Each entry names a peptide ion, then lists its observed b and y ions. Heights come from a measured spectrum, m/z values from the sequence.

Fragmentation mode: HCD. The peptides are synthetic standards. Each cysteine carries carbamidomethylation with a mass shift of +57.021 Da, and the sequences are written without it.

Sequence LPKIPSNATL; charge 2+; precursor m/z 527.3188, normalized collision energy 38
(940.546, 13%) <y9>
(922.536, 7%) <b9>
(843.493, 9%) <y8>
(821.488, 27%) <b8>
(750.451, 23%) <b7>
(715.398, 8%) <y7>
(636.408, 8%) <b6>
(602.314, 40%) <y6>
(549.376, 3%) <b5>
(470.777, 2%) <y9^2>
(461.771, 7%) <b9^2>
(452.323, 85%) <b4>
(418.230, 3%) <y4>
(411.248, 5%) <b8^2>
(375.729, 6%) <b7^2>
(339.239, 91%) <b3>
(304.187, 2%) <y3>
(233.150, 100%) <y2>
(211.144, 31%) <b2>
(132.102, 63%) <y1>

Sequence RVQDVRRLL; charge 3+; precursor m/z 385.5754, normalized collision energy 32
(499.809, 3%) <y8^2>
(499.262, 70%) <b4>
(401.287, 3%) <y3>
(386.245, 3%) <y6^2>
(384.235, 6%) <b3>
(328.732, 100%) <y5^2>
(256.177, 5%) <b2>
(132.102, 4%) <y1>

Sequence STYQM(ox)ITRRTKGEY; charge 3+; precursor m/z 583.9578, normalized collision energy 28
(831.917, 10%) <y13^2>
(784.896, 17%) <b13^2>
(781.393, 100%) <y12^2>
(753.389, 3%) <y6>
(699.862, 34%) <y11^2>
(691.864, 7%) <b11^2>
(635.832, 10%) <y10^2>
(189.087, 28%) <b2>
(182.081, 14%) <y1>

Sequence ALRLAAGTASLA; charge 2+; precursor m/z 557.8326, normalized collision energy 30
(1025.610, 1%) <b11>
(912.526, 100%) <b10>
(825.494, 45%) <b9>
(754.457, 29%) <b8>
(653.409, 37%) <b7>
(596.388, 37%) <b6>
(525.351, 29%) <b5>
(456.767, 28%) <b10^2>
(454.314, 15%) <b4>
(413.251, 15%) <b9^2>
(377.732, 58%) <b8^2>
(361.208, 3%) <y4>
(341.230, 5%) <b3>
(327.208, 12%) <b7^2>
(298.698, 6%) <b6^2>
(290.171, 12%) <y3>
(203.139, 46%) <y2>

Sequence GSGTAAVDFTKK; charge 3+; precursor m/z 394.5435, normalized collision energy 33
(879.493, 25%) <y8>
(808.456, 48%) <y7>
(806.368, 1%) <b9>
(737.419, 58%) <y6>
(638.351, 100%) <y5>
(523.324, 56%) <y4>
(519.285, 6%) <y10^2>
(490.774, 10%) <y9^2>
(445.204, 3%) <b6>
(440.250, 15%) <y8^2>
(404.732, 19%) <y7^2>
(376.255, 46%) <y3>
(374.167, 2%) <b5>
(369.213, 14%) <y6^2>
(319.679, 8%) <y5^2>
(303.130, 1%) <b4>
(275.208, 38%) <y2>
(262.166, 14%) <y4^2>
(147.113, 27%) <y1>
(145.061, 45%) <b2>

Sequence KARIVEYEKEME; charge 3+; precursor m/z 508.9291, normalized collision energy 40
(989.541, 37%) <b8>
(860.499, 12%) <b7>
(698.842, 9%) <y11^2>
(697.436, 23%) <b6>
(689.363, 9%) <b11^2>
(665.281, 7%) <y5>
(623.843, 16%) <b10^2>
(568.393, 14%) <b5>
(559.322, 7%) <b9^2>
(536.238, 19%) <y4>
(495.274, 7%) <b8^2>
(469.325, 9%) <b4>
(430.753, 7%) <b7^2>
(356.240, 14%) <b3>
(349.221, 5%) <b6^2>
(284.700, 5%) <b5^2>
(279.101, 33%) <y2>
(235.166, 5%) <b4^2>
(148.060, 100%) <y1>

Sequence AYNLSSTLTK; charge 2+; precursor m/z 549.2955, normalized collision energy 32
(1026.547, 3%) <y9>
(863.483, 100%) <y8>
(749.440, 46%) <y7>
(636.356, 93%) <y6>
(549.324, 36%) <y5>
(462.292, 7%) <y4>
(462.235, 2%) <b4>
(361.245, 11%) <y3>
(349.151, 36%) <b3>
(248.160, 18%) <y2>
(235.108, 40%) <b2>
(147.113, 9%) <y1>

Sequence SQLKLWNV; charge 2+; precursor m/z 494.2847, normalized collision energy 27
(870.483, 26%) <b7>
(772.472, 95%) <y6>
(756.440, 35%) <b6>
(659.388, 31%) <y5>
(570.361, 23%) <b5>
(531.293, 3%) <y4>
(457.277, 7%) <b4>
(450.769, 2%) <y7^2>
(435.745, 13%) <b7^2>
(418.208, 9%) <y3>
(378.724, 4%) <b6^2>
(329.182, 16%) <b3>
(232.129, 27%) <y2>
(216.098, 100%) <b2>
(118.086, 29%) <y1>